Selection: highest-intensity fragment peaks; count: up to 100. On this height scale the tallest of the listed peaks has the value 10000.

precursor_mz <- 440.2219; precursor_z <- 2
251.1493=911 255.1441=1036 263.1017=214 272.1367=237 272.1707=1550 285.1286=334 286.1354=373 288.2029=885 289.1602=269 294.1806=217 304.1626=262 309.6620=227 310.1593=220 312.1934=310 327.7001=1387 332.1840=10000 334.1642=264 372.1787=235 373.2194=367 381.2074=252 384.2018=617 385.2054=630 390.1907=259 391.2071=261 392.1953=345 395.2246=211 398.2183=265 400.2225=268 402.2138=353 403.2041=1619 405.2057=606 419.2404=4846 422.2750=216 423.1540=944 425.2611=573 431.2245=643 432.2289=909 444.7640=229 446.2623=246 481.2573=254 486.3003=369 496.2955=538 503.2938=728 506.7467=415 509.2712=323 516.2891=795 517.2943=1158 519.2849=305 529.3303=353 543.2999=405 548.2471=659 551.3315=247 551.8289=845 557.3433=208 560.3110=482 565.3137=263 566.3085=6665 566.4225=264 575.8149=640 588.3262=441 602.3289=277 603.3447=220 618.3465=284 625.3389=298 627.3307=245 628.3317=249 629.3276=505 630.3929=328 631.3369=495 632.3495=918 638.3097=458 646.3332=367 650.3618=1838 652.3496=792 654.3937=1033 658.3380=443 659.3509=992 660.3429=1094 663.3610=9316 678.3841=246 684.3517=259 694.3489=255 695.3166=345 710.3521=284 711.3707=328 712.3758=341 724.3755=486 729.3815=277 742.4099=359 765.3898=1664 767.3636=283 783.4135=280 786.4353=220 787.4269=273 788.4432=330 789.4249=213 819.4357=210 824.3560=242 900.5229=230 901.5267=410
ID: TDPFFPR
Reliability: 90%
Formula: C42H58N10O11; Calculated mass: 878.4287 Da; Bonds covered: 4 of 6; Stretches of unproven order: T1-D2, P6-R7
Annotated peaks:
* 332.1840 = y5^2
* 663.3610 = y5
* 566.3085 = y4
* 419.2404 = y3
* 272.1707 = y2
* 255.1441 = y2-NH3
* 646.3332 = y5-NH3
* 402.2138 = y3-NH3
* 392.1953 = int PFF

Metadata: Sample organism: Myxococcus xanthus. Sample details: material: cells; treatment: biotin 100 µM and cephalexin 35 µg/ml; time: 4 h; medium: 1% CTT liquid medium; extract: streptavidin enrichment of biotinylated proteins, on-bead tryptic digest. Cleavage enzyme: trypsin. Measured on Orbitrap Exploris 480 (HCD).